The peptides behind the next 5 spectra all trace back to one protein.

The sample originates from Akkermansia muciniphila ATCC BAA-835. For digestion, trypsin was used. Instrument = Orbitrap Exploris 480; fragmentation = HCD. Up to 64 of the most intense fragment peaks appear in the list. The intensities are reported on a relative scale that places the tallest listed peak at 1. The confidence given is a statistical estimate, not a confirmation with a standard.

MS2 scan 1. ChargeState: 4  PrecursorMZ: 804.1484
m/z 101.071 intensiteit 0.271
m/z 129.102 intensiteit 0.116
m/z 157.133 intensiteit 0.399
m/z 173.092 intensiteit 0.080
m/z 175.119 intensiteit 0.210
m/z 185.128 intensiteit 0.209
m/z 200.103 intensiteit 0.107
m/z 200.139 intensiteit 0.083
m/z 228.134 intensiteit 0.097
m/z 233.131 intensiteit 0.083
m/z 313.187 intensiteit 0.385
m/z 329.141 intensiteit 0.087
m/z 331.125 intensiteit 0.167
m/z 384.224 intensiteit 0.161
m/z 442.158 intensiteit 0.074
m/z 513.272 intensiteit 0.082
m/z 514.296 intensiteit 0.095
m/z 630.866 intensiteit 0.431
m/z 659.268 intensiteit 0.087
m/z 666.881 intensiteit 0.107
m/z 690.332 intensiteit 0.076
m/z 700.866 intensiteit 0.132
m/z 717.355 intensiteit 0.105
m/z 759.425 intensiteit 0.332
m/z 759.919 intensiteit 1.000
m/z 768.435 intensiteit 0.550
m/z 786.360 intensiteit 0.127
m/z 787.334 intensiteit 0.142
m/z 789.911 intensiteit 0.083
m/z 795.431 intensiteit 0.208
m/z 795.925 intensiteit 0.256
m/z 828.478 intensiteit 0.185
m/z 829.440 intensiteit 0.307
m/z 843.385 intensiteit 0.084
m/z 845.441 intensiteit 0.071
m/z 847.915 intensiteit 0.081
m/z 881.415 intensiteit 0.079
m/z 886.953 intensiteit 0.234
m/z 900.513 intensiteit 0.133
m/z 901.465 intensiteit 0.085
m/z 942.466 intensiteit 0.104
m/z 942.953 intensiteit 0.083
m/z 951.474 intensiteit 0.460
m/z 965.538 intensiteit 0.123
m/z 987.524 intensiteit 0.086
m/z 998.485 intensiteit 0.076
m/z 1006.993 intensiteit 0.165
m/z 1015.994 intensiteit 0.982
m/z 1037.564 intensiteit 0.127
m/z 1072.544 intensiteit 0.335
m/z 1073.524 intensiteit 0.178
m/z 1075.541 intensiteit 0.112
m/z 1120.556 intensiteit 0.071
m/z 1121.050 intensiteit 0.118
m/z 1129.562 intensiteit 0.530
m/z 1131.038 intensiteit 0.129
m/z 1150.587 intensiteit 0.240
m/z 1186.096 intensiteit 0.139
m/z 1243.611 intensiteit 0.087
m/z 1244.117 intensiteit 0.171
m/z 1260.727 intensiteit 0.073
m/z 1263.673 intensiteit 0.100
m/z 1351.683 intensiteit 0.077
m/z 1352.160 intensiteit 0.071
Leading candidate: AIQAESGADINIEEDGTVHIYAAKQEGLDR, 99%
Peak assignments: 175.119 -> y1, 717.355 -> y6, 845.441 -> y7, 987.524 -> y9, 1150.587 -> y10, 1263.673 -> y11, 700.866 -> y12++, 829.440 -> y15++, 886.953 -> y16++, 951.474 -> y17++, 1015.994 -> y18++, 1072.544 -> y19++, 1129.562 -> y20++, 1186.096 -> y21++, 1243.611 -> y22++, 185.128 -> b2, 313.187 -> b3, 384.224 -> b4, 513.272 -> b5, 843.385 -> b9, 942.466 -> y17-H2O++, 942.953 -> y17-NH3++, 1006.993 -> y18-H2O++, 1120.556 -> y20-H2O++, 1121.050 -> y20-NH3++, 157.133 -> a2, 200.103 -> internal-QA, 200.139 -> internal-AK, 228.134 -> internal-IN, 331.125 -> internal-SGAD, 101.071 -> Imm-Q, 1244.117 -> y22++ isotope

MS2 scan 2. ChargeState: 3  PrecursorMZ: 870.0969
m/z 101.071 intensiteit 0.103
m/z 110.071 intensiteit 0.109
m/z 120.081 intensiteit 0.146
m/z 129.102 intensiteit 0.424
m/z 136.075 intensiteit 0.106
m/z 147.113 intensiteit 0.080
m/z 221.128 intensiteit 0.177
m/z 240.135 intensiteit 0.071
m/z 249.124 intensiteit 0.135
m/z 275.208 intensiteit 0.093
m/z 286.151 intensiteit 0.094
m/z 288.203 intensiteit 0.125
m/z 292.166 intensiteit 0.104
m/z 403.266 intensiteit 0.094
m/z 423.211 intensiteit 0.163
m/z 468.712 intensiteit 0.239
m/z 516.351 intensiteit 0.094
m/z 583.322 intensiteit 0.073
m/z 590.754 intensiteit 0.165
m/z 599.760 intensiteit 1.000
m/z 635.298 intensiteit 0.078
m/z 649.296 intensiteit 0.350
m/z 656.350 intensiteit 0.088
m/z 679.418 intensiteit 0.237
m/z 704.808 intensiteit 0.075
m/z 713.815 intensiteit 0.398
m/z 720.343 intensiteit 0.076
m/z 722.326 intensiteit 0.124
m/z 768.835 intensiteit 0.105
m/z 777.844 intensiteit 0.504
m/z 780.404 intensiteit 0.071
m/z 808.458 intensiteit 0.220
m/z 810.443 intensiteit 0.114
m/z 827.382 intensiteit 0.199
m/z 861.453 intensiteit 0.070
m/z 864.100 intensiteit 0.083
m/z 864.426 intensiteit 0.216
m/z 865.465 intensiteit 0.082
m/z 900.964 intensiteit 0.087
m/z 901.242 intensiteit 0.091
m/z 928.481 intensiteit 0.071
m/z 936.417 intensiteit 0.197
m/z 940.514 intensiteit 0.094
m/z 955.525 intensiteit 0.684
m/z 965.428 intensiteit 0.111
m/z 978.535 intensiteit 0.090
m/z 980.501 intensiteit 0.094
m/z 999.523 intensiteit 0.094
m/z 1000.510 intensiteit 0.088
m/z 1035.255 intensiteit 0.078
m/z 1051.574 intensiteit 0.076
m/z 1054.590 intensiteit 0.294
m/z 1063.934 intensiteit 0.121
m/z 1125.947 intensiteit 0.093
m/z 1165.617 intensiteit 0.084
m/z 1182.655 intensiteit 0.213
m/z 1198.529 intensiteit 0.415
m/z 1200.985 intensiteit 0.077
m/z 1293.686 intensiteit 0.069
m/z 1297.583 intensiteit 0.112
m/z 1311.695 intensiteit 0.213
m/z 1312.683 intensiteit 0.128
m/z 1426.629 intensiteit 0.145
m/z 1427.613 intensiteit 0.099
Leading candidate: ERHPEATDFDVEQVFEYIQKK, 99%
Peak assignments: 147.113 -> y1, 275.208 -> y2, 403.266 -> y3, 516.351 -> y4, 679.418 -> y5, 808.458 -> y6, 955.525 -> y7, 1054.590 -> y8, 1182.655 -> y9, 1311.695 -> y10, 656.350 -> y10++, 286.151 -> b2, 423.211 -> b3, 720.343 -> b6, 936.417 -> b8, 468.712 -> b8++, 599.760 -> b10++, 1297.583 -> b11, 1426.629 -> b12, 713.815 -> b12++, 777.844 -> b13++, 827.382 -> b14++, 965.428 -> b16++, 129.102 -> y1-H2O, 1165.617 -> y9-NH3, 583.322 -> y9-NH3++, 1293.686 -> y10-H2O, 590.754 -> b10-H2O++, 704.808 -> b12-H2O++, 768.835 -> b13-H2O++, 864.426 -> precursor-NH3+++, 101.071 -> Imm-Q, 110.071 -> Imm-H, 120.081 -> Imm-F, 136.075 -> Imm-Y

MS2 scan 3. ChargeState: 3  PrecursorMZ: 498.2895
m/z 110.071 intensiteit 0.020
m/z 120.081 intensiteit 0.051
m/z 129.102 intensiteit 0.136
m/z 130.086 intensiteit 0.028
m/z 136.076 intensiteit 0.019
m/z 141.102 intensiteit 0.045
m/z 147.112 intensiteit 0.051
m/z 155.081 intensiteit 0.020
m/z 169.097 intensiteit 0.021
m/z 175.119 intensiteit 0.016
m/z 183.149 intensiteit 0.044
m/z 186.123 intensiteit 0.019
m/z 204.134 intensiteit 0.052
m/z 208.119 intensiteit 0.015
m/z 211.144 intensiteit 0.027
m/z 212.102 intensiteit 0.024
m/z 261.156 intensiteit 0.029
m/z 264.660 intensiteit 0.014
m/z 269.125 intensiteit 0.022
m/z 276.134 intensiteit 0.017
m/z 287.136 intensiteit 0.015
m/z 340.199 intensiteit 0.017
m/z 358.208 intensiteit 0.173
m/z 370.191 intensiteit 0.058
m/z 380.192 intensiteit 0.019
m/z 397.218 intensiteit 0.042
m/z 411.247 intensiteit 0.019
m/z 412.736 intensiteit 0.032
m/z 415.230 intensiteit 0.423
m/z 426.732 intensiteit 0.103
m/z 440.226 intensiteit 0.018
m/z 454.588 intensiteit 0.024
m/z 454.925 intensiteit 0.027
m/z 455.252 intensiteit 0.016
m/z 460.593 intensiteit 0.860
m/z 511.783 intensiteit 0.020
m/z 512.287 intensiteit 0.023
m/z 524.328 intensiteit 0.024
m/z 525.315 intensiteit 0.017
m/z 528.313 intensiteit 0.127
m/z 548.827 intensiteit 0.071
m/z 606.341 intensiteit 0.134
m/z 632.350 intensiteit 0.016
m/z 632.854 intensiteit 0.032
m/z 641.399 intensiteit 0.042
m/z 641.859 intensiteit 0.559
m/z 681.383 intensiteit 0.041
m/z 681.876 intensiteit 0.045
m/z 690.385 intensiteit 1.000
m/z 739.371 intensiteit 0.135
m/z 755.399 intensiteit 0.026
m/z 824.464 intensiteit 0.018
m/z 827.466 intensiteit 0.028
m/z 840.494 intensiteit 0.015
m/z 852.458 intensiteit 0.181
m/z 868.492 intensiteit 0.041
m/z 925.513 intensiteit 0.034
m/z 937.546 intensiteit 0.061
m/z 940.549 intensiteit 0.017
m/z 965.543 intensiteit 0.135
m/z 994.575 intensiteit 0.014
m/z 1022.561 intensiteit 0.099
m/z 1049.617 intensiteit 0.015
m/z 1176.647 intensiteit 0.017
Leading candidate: IPADRIGELIGPGGK, 99%
Peak assignments: 147.112 -> y1, 204.134 -> y2, 261.156 -> y3, 358.208 -> y4, 415.230 -> y5, 208.119 -> y5++, 528.313 -> y6, 264.660 -> y6++, 641.399 -> y7, 827.466 -> y9, 940.549 -> y10, 548.827 -> y11++, 606.341 -> y12++, 641.859 -> y13++, 690.385 -> y14++, 460.593 -> y14+++, 211.144 -> b2, 852.458 -> b8, 426.732 -> b8++, 965.543 -> b9, 129.102 -> y1-H2O, 130.086 -> y1-NH3, 186.123 -> y2-H2O, 340.199 -> y4-H2O, 632.854 -> y13-H2O++, 681.383 -> y14-H2O++, 681.876 -> y14-NH3++, 183.149 -> a2, 824.464 -> a8, 937.546 -> a9, 141.102 -> internal-PA-CO, 155.081 -> internal-GP, 169.097 -> internal-PA, 212.102 -> internal-GPG, 269.125 -> internal-GPGG, 440.226 -> internal-PADR

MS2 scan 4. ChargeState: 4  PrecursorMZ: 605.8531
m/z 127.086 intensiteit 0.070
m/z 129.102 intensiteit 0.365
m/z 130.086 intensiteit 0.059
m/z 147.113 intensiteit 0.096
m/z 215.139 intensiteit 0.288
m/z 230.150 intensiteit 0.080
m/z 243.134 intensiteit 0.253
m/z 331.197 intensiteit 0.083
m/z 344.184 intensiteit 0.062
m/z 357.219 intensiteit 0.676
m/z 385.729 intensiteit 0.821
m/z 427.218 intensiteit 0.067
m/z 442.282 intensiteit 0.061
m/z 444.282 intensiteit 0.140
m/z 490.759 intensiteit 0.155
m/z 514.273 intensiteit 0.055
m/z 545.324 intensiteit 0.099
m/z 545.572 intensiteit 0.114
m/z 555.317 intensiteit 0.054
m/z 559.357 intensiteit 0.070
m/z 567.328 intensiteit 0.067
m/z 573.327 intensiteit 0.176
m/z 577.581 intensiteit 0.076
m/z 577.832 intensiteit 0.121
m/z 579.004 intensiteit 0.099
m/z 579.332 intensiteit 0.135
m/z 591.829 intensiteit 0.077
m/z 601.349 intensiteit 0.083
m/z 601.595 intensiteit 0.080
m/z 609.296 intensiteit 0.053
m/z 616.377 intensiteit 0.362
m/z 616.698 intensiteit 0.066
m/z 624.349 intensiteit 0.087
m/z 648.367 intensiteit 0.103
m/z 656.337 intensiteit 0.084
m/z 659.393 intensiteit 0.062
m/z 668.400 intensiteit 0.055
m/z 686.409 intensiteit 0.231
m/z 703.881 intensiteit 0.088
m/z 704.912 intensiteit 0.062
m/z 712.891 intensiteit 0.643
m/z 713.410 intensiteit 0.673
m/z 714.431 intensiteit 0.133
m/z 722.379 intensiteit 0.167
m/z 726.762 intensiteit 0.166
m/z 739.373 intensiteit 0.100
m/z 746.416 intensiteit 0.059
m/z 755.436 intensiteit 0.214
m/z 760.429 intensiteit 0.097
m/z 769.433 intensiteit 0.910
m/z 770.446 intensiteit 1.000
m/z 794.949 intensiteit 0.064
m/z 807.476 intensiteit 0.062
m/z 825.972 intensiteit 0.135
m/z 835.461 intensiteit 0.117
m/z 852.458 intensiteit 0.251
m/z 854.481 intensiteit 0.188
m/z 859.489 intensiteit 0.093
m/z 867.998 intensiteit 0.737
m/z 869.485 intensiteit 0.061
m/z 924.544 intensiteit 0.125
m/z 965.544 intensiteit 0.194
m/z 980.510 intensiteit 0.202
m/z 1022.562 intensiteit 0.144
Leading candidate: IETTKIPADRIGELIGPGGKNIK, 99%
Peak assignments: 147.113 -> y1, 559.357 -> y5, 616.377 -> y6, 357.219 -> y7++, 770.446 -> y8, 385.729 -> y8++, 867.998 -> y17++, 579.004 -> y17+++, 924.544 -> y18++, 616.698 -> y18+++, 659.393 -> y19+++, 726.762 -> y21+++, 545.324 -> y21++++, 577.581 -> y22++++, 243.134 -> b2, 344.184 -> b3, 573.327 -> b5, 686.409 -> b6, 648.367 -> b12++, 712.891 -> b13++, 769.433 -> b14++, 825.972 -> b15++, 129.102 -> y1-H2O, 130.086 -> y1-NH3, 859.489 -> y17-NH3++, 427.218 -> b4-H2O, 555.317 -> b5-H2O, 668.400 -> b6-H2O, 703.881 -> b13-H2O++, 760.429 -> b14-H2O++, 215.139 -> a2, 601.349 -> precursor-H2O++++, 601.595 -> precursor-NH3++++, 230.150 -> internal-TK, 331.197 -> internal-TTK, 444.282 -> internal-TTKI, 567.328 -> internal-PGGKNI, 545.572 -> y21++++ isotope, 577.832 -> y22++++ isotope
Likely interfering peptide: RHPSMLIPNLCHGLAR [z=3] - 609.296 -> b5, 722.379 -> b6, 835.461 -> b7, 980.510 -> y9

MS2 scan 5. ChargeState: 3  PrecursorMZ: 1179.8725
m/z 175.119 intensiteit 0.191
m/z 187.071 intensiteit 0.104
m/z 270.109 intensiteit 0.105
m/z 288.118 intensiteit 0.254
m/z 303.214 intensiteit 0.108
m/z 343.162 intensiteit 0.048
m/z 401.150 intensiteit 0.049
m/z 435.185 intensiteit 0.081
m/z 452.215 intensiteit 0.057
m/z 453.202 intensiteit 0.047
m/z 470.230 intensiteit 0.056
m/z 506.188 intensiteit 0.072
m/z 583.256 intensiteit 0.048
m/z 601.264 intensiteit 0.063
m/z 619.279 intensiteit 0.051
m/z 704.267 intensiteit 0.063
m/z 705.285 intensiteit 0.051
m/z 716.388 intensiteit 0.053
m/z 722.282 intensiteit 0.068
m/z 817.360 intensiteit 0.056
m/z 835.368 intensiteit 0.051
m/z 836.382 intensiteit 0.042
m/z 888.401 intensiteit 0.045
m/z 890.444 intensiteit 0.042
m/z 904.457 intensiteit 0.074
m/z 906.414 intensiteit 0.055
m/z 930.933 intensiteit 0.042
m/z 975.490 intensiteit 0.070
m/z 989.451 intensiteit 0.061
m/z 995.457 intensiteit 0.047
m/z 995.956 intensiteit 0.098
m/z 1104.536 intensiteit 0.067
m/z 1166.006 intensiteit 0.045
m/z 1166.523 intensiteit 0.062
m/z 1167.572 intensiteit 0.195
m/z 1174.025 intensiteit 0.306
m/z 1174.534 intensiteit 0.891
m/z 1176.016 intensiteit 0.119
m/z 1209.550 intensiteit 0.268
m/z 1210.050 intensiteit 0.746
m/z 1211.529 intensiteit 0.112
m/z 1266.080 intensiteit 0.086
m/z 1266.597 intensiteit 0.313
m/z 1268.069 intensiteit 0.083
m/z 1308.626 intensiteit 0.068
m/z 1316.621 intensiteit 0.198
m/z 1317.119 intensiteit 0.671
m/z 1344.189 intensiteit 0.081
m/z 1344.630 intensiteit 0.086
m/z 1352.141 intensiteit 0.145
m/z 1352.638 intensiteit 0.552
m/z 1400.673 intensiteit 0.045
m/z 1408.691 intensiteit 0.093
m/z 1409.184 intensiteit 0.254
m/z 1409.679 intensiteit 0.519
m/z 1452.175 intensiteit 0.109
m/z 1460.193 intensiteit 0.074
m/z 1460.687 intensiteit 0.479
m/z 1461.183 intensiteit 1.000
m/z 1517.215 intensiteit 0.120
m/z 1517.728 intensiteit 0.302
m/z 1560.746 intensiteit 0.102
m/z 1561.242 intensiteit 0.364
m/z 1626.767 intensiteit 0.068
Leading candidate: GETMSLCLATLAPMEERQYMDNYTGSVNEKR, 99%
Peak assignments: 175.119 -> y1, 303.214 -> y2, 1167.572 -> y10, 930.933 -> y15++, 995.457 -> y16++, 1174.025 -> y19++, 1209.550 -> y20++, 1266.080 -> y21++, 1316.621 -> y22++, 1352.141 -> y23++, 1408.691 -> y24++, 1460.193 -> y25++, 187.071 -> b2, 288.118 -> b3, 506.188 -> b5, 619.279 -> b6, 722.282 -> b7, 835.368 -> b8, 906.414 -> b9, 270.109 -> b3-H2O, 401.150 -> b4-H2O, 601.264 -> b6-H2O, 704.267 -> b7-H2O, 817.360 -> b8-H2O, 888.401 -> b9-H2O, 989.451 -> b10-H2O, 343.162 -> internal-VNE, 995.956 -> y16++ isotope, 1210.050 -> y20++ isotope, 1409.184 -> y24++ isotope, 1409.679 -> y24++ 2nd isotope

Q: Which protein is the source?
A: Polyribonucleotide nucleotidyltransferase (pnp, B2UNA9).

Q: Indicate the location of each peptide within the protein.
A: ERHPEATDFDVEQVFEYIQKK (282-302), GETMSLCLATLAPMEERQYMDNYTGSVNEKR (346-376), IETTKIPADRIGELIGPGGKNIK (561-583), IPADRIGELIGPGGK (566-580), AIQAESGADINIEEDGTVHIYAAKQEGLDR (584-613).

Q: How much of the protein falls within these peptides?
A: The covered part amounts to 105 of 714 residues (15%).